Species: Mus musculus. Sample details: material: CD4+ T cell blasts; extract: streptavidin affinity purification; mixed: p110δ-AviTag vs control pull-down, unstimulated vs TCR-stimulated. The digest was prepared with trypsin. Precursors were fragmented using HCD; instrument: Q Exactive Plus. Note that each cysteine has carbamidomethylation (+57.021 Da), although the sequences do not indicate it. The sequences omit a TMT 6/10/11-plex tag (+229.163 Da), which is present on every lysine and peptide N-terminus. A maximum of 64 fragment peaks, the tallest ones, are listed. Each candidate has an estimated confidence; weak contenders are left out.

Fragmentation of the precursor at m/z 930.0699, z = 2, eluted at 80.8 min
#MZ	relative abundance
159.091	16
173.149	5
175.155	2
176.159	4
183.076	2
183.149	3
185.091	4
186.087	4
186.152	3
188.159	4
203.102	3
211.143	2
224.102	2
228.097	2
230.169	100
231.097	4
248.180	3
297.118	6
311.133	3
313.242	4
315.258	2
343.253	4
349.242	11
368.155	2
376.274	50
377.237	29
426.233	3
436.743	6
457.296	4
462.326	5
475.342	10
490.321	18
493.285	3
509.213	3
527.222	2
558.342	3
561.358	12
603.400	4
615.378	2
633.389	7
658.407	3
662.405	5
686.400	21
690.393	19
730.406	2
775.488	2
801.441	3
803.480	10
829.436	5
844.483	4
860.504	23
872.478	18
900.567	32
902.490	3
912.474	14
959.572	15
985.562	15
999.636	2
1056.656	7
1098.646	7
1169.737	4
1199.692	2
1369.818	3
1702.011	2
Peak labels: 183.149 is internal PL-CO; 211.143 is internal PL; 230.169 is whole tag; 349.242 is a1; 376.274 is y1; 377.237 is b1; 426.233 is internal PLSQ; 462.326 is a2; 475.342 is y2; 490.321 is b2; 561.358 is b3; 603.400 is y3; 662.405 is a4; 690.393 is b4; 775.488 is a5; 803.480 is b5; 860.504 is b6; 900.567 is y6; 959.572 is b7; 999.636 is y7; 1056.656 is y8; 1169.737 is y9; 1369.818 is y11
Best hit: FIAELGVPLSQVK
Posterior probability: 99%
Alternative assignments: -
Modified residues: only the fixed ones | Chemical formula: C82[13C]8H149N17[15N]2O22 | Theoretical neutral mass: 1858.1334 Da | Precursor error: -4.4 ppm | Matched intensity: 64% | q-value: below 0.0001 | From protein: Transcriptional regulator Kaiso (Zbtb33, Q8BN78) | Location: 112-124 | Protein's organism: Mus musculus | Order taken from the database: P8-S10